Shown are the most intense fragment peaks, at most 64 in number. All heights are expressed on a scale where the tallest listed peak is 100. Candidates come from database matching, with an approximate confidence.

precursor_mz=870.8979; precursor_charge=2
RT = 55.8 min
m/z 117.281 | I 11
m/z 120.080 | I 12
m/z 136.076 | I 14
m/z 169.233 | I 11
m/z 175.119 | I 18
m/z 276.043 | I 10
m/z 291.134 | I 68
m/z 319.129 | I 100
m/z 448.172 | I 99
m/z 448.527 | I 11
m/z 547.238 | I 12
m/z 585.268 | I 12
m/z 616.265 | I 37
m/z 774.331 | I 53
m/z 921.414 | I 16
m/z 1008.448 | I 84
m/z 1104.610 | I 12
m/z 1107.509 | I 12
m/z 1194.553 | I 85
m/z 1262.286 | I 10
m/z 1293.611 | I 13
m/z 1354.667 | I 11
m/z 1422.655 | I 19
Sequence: [Delta:H(2)C(2)]-YEEVSVSGFEEFHR
Assignment confidence: 85%
Theoretical neutral mass: 1739.7791 Da | Explained intensity: 81% | From protein: Thioredoxin domain-containing protein 17 (TXNDC17, Q9BRA2) | Position in protein: 4-17 | Neutral mass: 1739.781 Da | Order not fixed by the main ion series: Y1-E2, G8-H13
Fragment annotation:
m/z 117.281 | I 11 | annotation unassigned
m/z 120.080 | I 12 | annotation imm F
m/z 136.076 | I 14 | annotation imm Y
m/z 169.233 | I 11 | annotation unassigned
m/z 175.119 | I 18 | annotation y1
m/z 276.043 | I 10 | annotation unassigned
m/z 291.134 | I 68 | annotation a2
m/z 319.129 | I 100 | annotation b2
m/z 448.172 | I 99 | annotation b3
m/z 448.527 | I 11 | annotation unassigned
m/z 547.238 | I 12 | annotation b4
m/z 585.268 | I 12 | annotation unassigned
m/z 616.265 | I 37 | annotation b5-H2O
m/z 774.331 | I 53 | annotation unassigned
m/z 921.414 | I 16 | annotation y7
m/z 1008.448 | I 84 | annotation y8
m/z 1104.610 | I 12 | annotation unassigned
m/z 1107.509 | I 12 | annotation y9
m/z 1194.553 | I 85 | annotation y10
m/z 1262.286 | I 10 | annotation unassigned
m/z 1293.611 | I 13 | annotation y11
m/z 1354.667 | I 11 | annotation unassigned
m/z 1422.655 | I 19 | annotation y12

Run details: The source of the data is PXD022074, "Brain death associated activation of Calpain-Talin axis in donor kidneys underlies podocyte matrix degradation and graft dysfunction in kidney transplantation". Taxonomy: Homo sapiens. Digested with trypsin. Run on Q Exactive HF.